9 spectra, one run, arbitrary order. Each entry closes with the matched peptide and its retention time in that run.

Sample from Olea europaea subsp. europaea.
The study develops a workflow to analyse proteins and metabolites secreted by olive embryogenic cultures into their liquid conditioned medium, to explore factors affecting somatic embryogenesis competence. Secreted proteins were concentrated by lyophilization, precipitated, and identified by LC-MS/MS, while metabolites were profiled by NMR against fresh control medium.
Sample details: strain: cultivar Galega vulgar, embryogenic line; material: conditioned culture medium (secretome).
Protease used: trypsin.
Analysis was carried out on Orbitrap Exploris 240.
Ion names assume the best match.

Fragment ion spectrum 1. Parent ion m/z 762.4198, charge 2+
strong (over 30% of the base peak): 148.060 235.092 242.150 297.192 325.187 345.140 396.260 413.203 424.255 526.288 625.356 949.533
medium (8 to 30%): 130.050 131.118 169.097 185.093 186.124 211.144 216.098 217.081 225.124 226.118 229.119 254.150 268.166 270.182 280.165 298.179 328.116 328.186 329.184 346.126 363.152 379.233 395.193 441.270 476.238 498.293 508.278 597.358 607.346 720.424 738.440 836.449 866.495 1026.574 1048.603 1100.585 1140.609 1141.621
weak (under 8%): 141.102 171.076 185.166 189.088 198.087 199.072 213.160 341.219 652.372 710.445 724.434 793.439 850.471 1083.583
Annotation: 148.06 -> y1+ | 235.09 -> y2+ | 363.15 -> y3+ | 476.24 -> y4+ | 1100.59 -> y10+ | 254.15 -> b3+ | 325.19 -> b4+ | 424.26 -> b5+ | 836.45 -> b9+ | 949.53 -> b10+ | 1048.60 -> b11+ | 130.05 -> y1-H2O+ | 217.08 -> y2-H2O+ | 345.14 -> y3-H2O+ | 346.13 -> y3-NH3+ | 297.19 -> a4+ | 396.26 -> a5+ | 226.12 -> int(GPA) | 268.17 -> int(PAV) | 328.19 -> int(DLV) | 329.18 -> int(LQS) | 341.22 -> int(VLQ) | 413.20 -> int(PSID) | 441.27 -> int(IDLV) | 526.29 -> int(PSIDL) | 625.36 -> int(PSIDLV)
Peptide call: VGPAVPSIDLVLQSE
Certainty: 99%
tR = 58.3 min

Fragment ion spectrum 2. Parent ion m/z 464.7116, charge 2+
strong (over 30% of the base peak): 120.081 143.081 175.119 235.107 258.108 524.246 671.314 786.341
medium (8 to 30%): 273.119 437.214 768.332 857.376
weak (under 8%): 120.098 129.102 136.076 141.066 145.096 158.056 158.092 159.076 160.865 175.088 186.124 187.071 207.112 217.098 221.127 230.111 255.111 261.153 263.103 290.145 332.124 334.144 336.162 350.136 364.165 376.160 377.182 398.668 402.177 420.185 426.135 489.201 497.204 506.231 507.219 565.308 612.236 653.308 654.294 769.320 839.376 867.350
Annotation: 175.12 -> y1+ | 290.15 -> y2+ | 437.21 -> y3+ | 524.25 -> y4+ | 671.31 -> y5+ | 336.16 -> y5++ | 786.34 -> y6+ | 857.38 -> y7+ | 143.08 -> b2+ | 258.11 -> b3+ | 158.09 -> y1-NH3+ | 273.12 -> y2-NH3+ | 420.19 -> y3-NH3+ | 506.23 -> y4-H2O+ | 507.22 -> y4-NH3+ | 653.31 -> y5-H2O+ | 654.29 -> y5-NH3+ | 768.33 -> y6-H2O+ | 769.32 -> y6-NH3+ | 230.11 -> a3+ | 159.08 -> int(AD-CO) | 187.07 -> int(AD) | 207.11 -> int(FS-CO) | 217.10 -> int(FS-H2O) | 235.11 -> int(FS) | 263.10 -> int(DF) | 332.12 -> int(DFS-H2O) | 350.14 -> int(DFS) | 497.20 -> int(DFSF) | 120.08 -> imm. F
Peptide call: AADFSFDR
Certainty: 99%
tR = 28.6 min

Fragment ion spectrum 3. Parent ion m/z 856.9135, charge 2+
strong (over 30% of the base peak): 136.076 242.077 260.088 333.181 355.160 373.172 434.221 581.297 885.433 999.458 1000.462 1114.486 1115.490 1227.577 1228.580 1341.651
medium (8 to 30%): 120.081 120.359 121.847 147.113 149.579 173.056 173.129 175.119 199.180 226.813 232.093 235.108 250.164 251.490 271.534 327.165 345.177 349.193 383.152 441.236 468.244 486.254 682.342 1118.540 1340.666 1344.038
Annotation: 147.11 -> y1+ | 333.18 -> y3+ | 434.22 -> y4+ | 581.30 -> y5+ | 682.34 -> y6+ | 999.46 -> y9+ | 1114.49 -> y10+ | 1227.58 -> y11+ | 1340.67 -> y12+ | 173.06 -> b2+ | 260.09 -> b3+ | 373.17 -> b4+ | 486.25 -> b5+ | 242.08 -> b3-H2O+ | 355.16 -> b4-H2O+ | 468.24 -> b5-H2O+ | 232.09 -> a3+ | 345.18 -> a4+ | 120.08 -> imm. F | 1000.46 -> y9+ isotope | 1115.49 -> y10+ isotope | 1228.58 -> y11+ isotope
Peptide call: DGSILLDDTTTFTGEK
Certainty: 99%
tR = 44.6 min

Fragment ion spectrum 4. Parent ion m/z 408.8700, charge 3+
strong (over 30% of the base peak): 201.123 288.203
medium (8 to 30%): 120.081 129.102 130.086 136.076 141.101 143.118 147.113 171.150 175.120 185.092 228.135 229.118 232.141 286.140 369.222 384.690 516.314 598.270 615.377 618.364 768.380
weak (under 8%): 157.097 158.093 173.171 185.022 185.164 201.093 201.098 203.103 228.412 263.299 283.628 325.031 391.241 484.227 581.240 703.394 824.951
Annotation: 175.12 -> y1+ | 232.14 -> y2+ | 484.23 -> y4+ | 598.27 -> y5+ | 768.38 -> y7+ | 384.69 -> y7++ | 229.12 -> b2+ | 158.09 -> y1-NH3+ | 581.24 -> y5-NH3+ | 201.12 -> a2+ | 228.14 -> int(IN) | 286.14 -> int(DLG)
Peptide call: DLDLGINHN[Deamidated]GR
Certainty: 98%
tR = 28.1 min

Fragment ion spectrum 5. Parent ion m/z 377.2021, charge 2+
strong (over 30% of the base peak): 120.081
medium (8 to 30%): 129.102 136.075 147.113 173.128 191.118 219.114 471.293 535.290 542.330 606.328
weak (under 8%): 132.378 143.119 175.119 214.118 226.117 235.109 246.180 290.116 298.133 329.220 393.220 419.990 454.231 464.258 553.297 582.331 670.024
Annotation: 147.11 -> y1+ | 246.18 -> y2+ | 393.22 -> y3+ | 464.26 -> y4+ | 535.29 -> y5+ | 606.33 -> y6+ | 219.11 -> b2+ | 129.10 -> y1-H2O+ | 329.22 -> y3-CH4SO+ | 471.29 -> y5-CH4SO+ | 542.33 -> y6-CH4SO+ | 191.12 -> a2+ | 214.12 -> int(AAA) | 290.12 -> int(AAM[Oxidation]) | 120.08 -> imm. F
Peptide call: FAAAM[Oxidation]VK
Certainty: 99%
tR = 20.3 min

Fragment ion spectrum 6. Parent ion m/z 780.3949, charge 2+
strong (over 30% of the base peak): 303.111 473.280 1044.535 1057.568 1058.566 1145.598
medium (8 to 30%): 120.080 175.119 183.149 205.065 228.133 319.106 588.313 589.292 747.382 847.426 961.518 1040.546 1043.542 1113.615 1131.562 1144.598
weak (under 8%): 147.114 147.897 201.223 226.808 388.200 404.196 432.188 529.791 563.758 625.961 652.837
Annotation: 175.12 -> y1+ | 473.28 -> y4+ | 588.31 -> y5+ | 847.43 -> y8+ | 1057.57 -> y10+ | 1144.60 -> y11+ | 303.11 -> b3+ | 1040.55 -> y10-NH3+
Peptide call: MGNLSPLTGTN[Deamidated]GQIR
Certainty: 98%
tR = 37.0 min

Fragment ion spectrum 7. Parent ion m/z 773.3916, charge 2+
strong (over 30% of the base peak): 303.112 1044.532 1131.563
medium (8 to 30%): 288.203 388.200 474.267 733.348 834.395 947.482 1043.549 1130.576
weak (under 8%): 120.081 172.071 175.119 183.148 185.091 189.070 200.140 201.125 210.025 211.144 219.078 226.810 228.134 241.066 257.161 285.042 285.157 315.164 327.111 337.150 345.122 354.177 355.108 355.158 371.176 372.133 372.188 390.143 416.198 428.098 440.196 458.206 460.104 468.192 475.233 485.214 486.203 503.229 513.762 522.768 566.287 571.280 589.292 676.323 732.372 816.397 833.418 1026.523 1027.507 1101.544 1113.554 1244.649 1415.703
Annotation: 175.12 -> y1+ | 288.20 -> y2+ | 474.27 -> y4+ | 732.37 -> y7+ | 833.42 -> y8+ | 1043.55 -> y10+ | 1130.58 -> y11+ | 189.07 -> b2+ | 303.11 -> b3+ | 416.20 -> b4+ | 503.23 -> b5+ | 571.28 -> y5-NH3+ | 816.40 -> y8-NH3+ | 1026.52 -> y10-NH3+ | 513.76 -> y10-NH3++ | 1113.55 -> y11-NH3+ | 485.21 -> b5-H2O+ | 486.20 -> b5-NH3+ | 388.20 -> a4+ | 475.23 -> a5+ | 285.16 -> int(GNI) | 315.16 -> int(NIS) | 372.19 -> int(GNIS)
Peptide call: MGNISPLTGSNGEIR
Certainty: 99%
tR = 34.9 min

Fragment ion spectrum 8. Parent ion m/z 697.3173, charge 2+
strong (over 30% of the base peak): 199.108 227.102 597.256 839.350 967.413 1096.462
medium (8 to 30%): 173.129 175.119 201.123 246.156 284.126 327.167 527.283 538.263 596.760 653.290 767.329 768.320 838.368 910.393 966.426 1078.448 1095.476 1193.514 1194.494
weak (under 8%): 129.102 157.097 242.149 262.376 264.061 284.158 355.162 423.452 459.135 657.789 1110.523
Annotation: 175.12 -> y1+ | 246.16 -> y2+ | 538.26 -> y4+ | 653.29 -> y5+ | 768.32 -> y6+ | 839.35 -> y7+ | 910.39 -> y8+ | 967.41 -> y9+ | 1096.46 -> y10+ | 1193.51 -> y11+ | 597.26 -> y11++ | 201.12 -> b2+ | 1078.45 -> y10-H2O+ | 838.37 -> b9-H2O+ | 173.13 -> a2+ | 199.11 -> int(PE-CO) | 227.10 -> int(PE) | 284.13 -> int(PEG) | 355.16 -> int(PEGA)
Peptide call: LSPEGAAN[Deamidated]DYEAR
Certainty: 98%
tR = 24.5 min

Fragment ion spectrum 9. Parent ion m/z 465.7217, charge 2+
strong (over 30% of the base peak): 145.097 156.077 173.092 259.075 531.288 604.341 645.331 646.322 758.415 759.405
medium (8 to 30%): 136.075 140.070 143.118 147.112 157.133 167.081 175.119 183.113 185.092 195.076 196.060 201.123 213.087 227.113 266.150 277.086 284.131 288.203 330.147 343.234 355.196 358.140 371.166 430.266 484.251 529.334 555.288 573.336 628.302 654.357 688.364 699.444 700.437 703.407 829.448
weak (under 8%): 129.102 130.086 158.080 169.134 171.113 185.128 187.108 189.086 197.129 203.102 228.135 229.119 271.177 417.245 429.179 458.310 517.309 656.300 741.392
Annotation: 156.08 -> y1+ | 227.11 -> y2+ | 284.13 -> y3+ | 371.17 -> y4+ | 484.25 -> y5+ | 555.29 -> y6+ | 654.36 -> y7+ | 277.09 -> b2+ | 213.09 -> b2-CH4SO+ | 259.08 -> b2-H2O+ | 358.14 -> b3-H2O+ | 429.18 -> b4-H2O+
Peptide call: EM[Oxidation]VALSGAH
Certainty: 99%
tR = 22.3 min